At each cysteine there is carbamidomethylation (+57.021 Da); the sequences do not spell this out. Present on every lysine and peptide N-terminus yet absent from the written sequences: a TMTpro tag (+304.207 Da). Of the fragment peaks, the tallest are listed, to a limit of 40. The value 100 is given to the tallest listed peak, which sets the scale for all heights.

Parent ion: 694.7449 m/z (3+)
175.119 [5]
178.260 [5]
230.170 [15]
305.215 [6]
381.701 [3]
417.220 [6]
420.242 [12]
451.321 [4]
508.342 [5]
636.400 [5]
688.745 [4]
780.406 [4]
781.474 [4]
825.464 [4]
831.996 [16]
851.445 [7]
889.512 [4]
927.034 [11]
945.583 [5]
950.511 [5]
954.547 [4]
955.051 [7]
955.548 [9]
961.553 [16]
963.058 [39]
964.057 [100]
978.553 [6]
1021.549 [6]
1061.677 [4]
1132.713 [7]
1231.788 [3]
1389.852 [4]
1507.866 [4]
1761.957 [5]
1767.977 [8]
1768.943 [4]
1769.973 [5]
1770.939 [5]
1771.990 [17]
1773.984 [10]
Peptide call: DTTASAVAVGLRQGK, 99%
Modifications: only the fixed ones
Share of listed intensity explained: 26%
Backbone bonds with an ion: 10 of 14
From protein: Trifunctional enzyme subunit alpha, mitochondrial (Hadha, Q8BMS1)
Neutral mass: 2081.213 Da
Order not shown by the fragments: T3-A4, V9-R12
Assignments: 305.215 [intact tag]; 420.242 [b1]; 451.321 [y1]; 508.342 [y2]; 636.400 [y3]; 688.745 [p-H2O 3+]; 780.406 [b5]; 781.474 [y13 2+]; 831.996 [y14 2+]; 851.445 [b6]; 945.583 [y6-NH3]; 950.511 [b7]; 1021.549 [b8]; 1061.677 [y7]; 1132.713 [y8]; 1231.788 [y9]; 1389.852 [y11]

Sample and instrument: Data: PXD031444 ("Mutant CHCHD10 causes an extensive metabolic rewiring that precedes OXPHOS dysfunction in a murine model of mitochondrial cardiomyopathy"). Sampled organism(s): Mus musculus. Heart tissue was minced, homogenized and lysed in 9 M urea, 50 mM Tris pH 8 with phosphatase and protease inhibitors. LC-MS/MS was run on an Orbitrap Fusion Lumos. Protein cleavage by trypsin. How were the spectra acquired? On Orbitrap Fusion Lumos, using HCD.